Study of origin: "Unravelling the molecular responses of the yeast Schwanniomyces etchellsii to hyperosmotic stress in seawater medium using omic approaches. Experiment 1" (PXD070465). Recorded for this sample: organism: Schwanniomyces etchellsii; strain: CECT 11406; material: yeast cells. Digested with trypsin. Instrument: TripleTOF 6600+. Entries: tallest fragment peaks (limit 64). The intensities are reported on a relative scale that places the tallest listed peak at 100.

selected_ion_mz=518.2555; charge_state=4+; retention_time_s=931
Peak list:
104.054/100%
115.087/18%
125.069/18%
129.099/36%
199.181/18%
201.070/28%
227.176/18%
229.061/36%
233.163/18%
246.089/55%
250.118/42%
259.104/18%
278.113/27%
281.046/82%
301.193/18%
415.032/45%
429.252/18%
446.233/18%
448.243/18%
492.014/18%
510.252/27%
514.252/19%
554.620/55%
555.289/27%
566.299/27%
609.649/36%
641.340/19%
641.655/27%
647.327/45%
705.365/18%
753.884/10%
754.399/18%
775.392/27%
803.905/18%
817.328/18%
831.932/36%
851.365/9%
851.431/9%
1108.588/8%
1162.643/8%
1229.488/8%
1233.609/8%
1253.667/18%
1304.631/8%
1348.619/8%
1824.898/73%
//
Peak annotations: Imm-M (104.054), y17 (1824.898), b2 (246.089), y16+++ (554.620), b2-NH3 (229.061), y6 (566.299), y5 (429.252), b7 (817.328), y12 (1253.667)
Best hit: MNYGVDHFIVGRDHAGPGK, probability 0.90
Theoretical neutral mass: 2068.9901 Da
Mass error: +1.3 ppm
Bonds covered: 5 of 18
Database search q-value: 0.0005
Measured neutral mass: 2068.993 Da
Order taken from the database: M1-N2, G4-H7, F8-D13, A15-K19